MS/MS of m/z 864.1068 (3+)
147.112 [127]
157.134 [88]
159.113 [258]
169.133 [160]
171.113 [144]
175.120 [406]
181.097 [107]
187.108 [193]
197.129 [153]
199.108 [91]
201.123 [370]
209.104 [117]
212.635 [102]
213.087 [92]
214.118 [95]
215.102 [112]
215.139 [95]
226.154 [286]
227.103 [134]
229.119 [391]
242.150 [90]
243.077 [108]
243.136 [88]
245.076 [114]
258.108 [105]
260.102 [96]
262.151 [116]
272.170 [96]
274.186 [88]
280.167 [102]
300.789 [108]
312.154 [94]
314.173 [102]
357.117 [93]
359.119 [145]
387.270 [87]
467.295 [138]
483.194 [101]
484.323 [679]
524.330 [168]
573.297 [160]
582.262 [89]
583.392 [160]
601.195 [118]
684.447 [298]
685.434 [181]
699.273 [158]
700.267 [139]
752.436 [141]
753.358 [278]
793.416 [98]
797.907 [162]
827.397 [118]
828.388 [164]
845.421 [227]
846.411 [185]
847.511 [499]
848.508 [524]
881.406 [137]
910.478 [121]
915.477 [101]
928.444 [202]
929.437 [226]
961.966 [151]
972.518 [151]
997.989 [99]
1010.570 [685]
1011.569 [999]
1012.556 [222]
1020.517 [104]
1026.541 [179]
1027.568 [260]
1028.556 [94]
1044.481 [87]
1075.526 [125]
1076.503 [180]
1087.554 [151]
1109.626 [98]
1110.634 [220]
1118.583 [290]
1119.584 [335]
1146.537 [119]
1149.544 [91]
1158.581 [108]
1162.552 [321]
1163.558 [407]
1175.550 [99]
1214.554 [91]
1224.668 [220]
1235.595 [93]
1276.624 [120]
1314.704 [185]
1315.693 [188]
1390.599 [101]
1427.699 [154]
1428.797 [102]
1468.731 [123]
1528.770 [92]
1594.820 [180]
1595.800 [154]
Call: VGEALVSHPEVPVISFTGSQ(-nh3)PTAER
Assignment confidence: unlikely, 35%
Next best: none
Matched peaks: 175.120 -> y1, 573.297 -> y5, 582.262 -> y11++, 753.358 -> y7-H2O, 793.416 -> b8, 828.388 -> y8, 910.478 -> b18++, 929.437 -> y9, 1076.503 -> y10, 1118.583 -> b11, 1119.584 -> b11 M+1, 1276.624 -> y12, 1314.704 -> b13

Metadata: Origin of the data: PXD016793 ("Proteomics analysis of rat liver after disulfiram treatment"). Taxonomy: Rattus norvegicus. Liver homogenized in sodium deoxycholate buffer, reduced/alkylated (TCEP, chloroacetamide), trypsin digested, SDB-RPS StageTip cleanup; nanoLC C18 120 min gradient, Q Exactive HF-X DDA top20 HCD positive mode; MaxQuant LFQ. Experimental condition: strain: Sprague-Dawley; material: liver; treatment: none (standard diet alone); dose: 0 mg/kg body weight; medium: standard diet; time: 12 weeks. Proteins were digested with trypsin. The method of fragmentation was HCD.